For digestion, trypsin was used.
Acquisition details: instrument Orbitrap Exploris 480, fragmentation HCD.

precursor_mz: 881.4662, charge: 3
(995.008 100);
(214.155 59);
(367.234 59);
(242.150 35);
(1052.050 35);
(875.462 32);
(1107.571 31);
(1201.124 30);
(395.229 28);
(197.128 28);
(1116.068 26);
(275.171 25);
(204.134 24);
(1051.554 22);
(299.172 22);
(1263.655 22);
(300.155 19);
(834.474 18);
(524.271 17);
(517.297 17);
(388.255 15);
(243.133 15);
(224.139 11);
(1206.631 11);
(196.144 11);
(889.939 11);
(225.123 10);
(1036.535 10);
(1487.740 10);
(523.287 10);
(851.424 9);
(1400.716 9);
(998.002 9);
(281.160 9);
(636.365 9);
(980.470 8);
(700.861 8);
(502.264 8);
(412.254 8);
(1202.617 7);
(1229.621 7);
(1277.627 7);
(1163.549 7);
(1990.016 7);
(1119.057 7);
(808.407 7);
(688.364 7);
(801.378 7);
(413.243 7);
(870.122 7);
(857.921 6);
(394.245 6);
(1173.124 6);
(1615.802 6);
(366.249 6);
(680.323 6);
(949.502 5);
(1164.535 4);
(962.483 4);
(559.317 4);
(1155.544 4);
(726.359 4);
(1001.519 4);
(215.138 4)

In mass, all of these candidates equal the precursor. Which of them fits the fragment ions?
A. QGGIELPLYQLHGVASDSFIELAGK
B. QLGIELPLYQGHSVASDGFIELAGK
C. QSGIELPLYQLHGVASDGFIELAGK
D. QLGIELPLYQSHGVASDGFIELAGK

Final answer: D, QLGIELPLYQSHGVASDGFIELAGK. Count of matched b and y ions: 4 for A, 20 for B, 13 for C and 23 for D.

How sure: confident, 99%
Ions assigned:
| m/z | ion |
|---|---|
| 204.134 | y2 |
| 214.155 | a2 |
| 215.138 | internal-IE-CO |
| 224.139 | b2-H2O |
| 225.123 | b2-NH3 |
| 242.150 | b2 |
| 243.133 | internal-IE |
| 275.171 | y3 |
| 281.160 | b3-H2O |
| 299.172 | b3 |
| 300.155 | internal-GIE |
| 388.255 | y4 |
| 394.245 | b4-H2O |
| 395.229 | b4-NH3 |
| 412.254 | b4 |
| 502.264 | internal-PLYQ |
| 517.297 | y5 |
| 523.287 | b5-H2O |
| 524.271 | b5-NH3 |
| 636.365 | b6-H2O |
| 700.861 | y14^2+ |
| 726.359 | internal-PLYQSH |
| 808.407 | y16^2+ |
| 834.474 | y8 |
| 875.462 | precursor-H2O^3+ |
| 889.939 | y17^2+ |
| 949.502 | y9 |
| 995.008 | y19^2+ |
| 998.002 | b19-H2O^2+ |
| 1036.535 | y10 |
| 1051.554 | y20^2+ |
| 1052.050 | y20^2+ iso1 |
| 1107.571 | y11 |
| 1116.068 | y21^2+ |
| 1119.057 | b21-H2O^2+ |
| 1201.124 | y23^2+ |
| 1206.631 | y12 |
| 1263.655 | y13 |
| 1400.716 | y14 |
| 1487.740 | y15 |
| 1615.802 | y16 |